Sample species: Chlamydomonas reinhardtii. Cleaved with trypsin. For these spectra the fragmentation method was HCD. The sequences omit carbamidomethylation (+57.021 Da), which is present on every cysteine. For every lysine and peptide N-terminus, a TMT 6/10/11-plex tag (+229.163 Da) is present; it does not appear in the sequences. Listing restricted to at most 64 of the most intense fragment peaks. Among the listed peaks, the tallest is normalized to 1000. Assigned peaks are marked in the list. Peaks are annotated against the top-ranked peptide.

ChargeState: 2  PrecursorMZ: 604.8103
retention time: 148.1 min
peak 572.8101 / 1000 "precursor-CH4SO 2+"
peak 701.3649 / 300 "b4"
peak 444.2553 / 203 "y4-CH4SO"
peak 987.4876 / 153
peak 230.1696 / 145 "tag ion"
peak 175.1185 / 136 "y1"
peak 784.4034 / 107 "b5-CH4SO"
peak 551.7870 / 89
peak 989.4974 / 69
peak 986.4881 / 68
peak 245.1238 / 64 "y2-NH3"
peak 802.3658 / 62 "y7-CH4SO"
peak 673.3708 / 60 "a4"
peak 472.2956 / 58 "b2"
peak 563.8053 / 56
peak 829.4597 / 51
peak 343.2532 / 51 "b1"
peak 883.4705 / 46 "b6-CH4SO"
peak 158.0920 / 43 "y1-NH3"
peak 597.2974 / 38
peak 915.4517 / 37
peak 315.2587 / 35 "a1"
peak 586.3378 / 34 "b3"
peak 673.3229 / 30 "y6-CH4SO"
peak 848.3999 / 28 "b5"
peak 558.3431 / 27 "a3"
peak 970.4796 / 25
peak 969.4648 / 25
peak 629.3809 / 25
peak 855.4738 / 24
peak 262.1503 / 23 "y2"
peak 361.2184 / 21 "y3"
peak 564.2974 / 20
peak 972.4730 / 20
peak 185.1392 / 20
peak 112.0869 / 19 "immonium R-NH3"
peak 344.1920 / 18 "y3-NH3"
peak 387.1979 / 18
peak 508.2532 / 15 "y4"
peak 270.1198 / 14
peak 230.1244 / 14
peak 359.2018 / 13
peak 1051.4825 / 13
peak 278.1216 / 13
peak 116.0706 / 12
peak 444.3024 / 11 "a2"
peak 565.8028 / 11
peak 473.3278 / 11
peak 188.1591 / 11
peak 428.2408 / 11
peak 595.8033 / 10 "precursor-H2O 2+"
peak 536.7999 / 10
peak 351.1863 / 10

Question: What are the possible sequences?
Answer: LENDM[Oxidation]VSR (very strong)

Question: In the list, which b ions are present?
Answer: b1, b2, b3, b4 and b5.

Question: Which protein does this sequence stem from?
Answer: Coiled-coil domain-containing protein 39 (CCDC39, A8IQE0), residues 517 to 524 (shared; other genes: 1).

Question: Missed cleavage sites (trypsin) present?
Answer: None present.